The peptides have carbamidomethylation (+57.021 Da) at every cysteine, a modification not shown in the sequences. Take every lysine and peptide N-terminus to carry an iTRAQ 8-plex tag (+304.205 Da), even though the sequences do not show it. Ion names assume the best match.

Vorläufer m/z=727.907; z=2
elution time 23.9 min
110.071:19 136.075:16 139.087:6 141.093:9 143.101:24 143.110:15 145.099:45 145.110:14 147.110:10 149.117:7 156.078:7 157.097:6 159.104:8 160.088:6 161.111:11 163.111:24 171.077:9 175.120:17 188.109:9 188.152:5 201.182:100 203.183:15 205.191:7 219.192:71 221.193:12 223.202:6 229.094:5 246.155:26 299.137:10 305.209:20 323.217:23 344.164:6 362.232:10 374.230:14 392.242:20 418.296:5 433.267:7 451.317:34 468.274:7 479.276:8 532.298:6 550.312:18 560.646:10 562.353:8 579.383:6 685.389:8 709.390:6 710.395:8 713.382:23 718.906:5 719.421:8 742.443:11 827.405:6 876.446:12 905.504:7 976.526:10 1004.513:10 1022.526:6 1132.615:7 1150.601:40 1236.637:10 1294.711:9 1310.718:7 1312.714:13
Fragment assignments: y1 at 451.32, b4 at 713.38, b1 at 392.24, b3 at 550.31, imm. Y at 136.08, b5 at 876.45, y3 at 742.44, b6 at 1004.51, y5 at 976.53, y2-NH3 at 562.35, b2 at 479.28, a4 at 685.39, y4 at 905.50, y2 at 579.38, y6^2 at 532.30, parent-H2O^2 at 718.91
Candidates:
  SSAYYQK (secure)
Elemental formula: C52[13C]14H103N15[15N]2O19; Matched intensity: 22%; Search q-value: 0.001; Protein match: VWFD domain-containing protein (C7M84_007464, A0A3R7PQM9); Observed mass: 1453.799 Da

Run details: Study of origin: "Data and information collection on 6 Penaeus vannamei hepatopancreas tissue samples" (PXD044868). Species of origin: Penaeus vannamei. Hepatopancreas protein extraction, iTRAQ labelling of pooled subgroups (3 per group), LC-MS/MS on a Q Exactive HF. The sample: material: hepatopancreas; treatment: white spot syndrome virus infection; time: 12 h post infection. Proteins were digested with trypsin. The instrument was Q Exactive HF.